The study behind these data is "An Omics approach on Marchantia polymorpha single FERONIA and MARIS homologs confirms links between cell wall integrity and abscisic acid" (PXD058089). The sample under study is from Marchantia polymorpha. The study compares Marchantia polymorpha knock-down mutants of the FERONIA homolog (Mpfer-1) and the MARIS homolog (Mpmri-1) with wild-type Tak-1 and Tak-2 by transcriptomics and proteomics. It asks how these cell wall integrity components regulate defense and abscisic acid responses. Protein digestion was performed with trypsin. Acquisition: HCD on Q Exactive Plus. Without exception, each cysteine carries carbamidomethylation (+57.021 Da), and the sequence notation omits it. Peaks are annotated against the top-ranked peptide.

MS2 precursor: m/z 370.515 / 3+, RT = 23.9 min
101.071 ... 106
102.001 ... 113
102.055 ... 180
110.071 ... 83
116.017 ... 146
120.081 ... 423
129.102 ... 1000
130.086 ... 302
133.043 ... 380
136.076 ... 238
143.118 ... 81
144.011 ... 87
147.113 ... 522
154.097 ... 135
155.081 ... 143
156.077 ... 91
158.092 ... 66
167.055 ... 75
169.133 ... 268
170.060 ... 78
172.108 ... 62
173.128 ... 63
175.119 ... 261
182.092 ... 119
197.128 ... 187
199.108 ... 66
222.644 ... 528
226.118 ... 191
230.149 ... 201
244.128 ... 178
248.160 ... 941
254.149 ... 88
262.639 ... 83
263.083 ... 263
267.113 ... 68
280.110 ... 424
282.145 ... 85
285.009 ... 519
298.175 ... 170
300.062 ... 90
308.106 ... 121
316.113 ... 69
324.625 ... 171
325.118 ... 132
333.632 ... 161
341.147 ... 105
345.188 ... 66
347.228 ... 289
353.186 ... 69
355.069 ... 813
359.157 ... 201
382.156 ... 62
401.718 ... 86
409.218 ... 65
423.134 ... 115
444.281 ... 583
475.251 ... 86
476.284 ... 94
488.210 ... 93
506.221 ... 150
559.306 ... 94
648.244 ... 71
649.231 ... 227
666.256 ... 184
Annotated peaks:
147.11  y1
248.16  y2
347.23  y3
444.28  y4
222.64  y4 2+
559.31  y5
401.72  y7 2+
475.25  y8 2+
308.11  b2
423.13  b3
666.26  b5
333.63  b5 2+
382.16  b6 2+
129.10  y1-H2O
130.09  y1-NH3
230.15  y2-H2O
267.11  b4-H2O 2+
648.24  b5-H2O
649.23  b5-NH3
324.63  b5-H2O 2+
325.12  b5-NH3 2+
133.04  a1
280.11  a2
169.13  int(PV-CO)
197.13  int(PV)
244.13  int(DK)
298.18  int(PVT)
359.16  int(DKD)
506.22  int(FDKD)
120.08  F immonium
Interpretation: CFDKDPVTK (99%)
Theoretical neutral mass: 1108.5223 Da; Bond coverage: 8 of 8